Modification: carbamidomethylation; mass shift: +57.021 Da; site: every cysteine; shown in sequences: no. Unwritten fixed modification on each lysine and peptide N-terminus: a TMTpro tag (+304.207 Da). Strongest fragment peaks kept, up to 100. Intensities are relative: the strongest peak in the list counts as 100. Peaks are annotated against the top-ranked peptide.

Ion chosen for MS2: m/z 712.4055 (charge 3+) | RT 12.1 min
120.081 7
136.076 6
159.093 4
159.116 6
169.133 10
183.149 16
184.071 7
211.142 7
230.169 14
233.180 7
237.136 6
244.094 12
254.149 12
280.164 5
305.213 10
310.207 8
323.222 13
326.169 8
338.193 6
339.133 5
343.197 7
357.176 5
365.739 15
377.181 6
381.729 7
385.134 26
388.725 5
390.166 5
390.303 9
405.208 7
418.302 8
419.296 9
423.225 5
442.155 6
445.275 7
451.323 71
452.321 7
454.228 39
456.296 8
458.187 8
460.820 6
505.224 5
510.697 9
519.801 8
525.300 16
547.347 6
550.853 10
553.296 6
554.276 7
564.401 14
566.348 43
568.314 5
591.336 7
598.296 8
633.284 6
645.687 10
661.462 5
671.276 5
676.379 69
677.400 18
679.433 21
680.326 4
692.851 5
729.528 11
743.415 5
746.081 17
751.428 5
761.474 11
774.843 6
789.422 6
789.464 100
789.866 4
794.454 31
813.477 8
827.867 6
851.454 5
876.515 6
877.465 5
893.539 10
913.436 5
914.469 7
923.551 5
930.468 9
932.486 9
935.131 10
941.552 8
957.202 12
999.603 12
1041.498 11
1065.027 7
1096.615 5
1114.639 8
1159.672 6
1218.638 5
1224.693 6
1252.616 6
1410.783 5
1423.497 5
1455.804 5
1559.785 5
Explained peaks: 451.32 -> y1, 566.35 -> y2, 679.43 -> y3, 794.45 -> y4, 893.54 -> y5, 418.30 -> b1, 547.35 -> b2, 676.38 -> b3, 789.46 -> b4, 999.60 -> b6, 1114.64 -> b7, 388.73 -> y4-18(2+), 876.52 -> y5-17, 1096.62 -> b7-18, 1224.69 -> b8-18, 390.30 -> a1, 761.47 -> a4, 357.18 -> internal LDQ, 454.23 -> internal PLDQ, 458.19 -> internal DQVD, 553.30 -> internal PLDQV, 305.21 -> tag ion
Proposed peptides:
#1 IEEIPLDQVDIDK [99%]
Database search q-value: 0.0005
Order not fixed by the main ion series: P5-L6

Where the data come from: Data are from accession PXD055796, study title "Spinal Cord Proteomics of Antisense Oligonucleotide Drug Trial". The sample material stems from Homo sapiens. Sample conditions: run type: fraction series; material: spinal cord tissue; extract: high-pH reversed-phase peptide fraction; fraction: 60. The protease here was trypsin. MS/MS on Orbitrap Astral, fragmentation by HCD.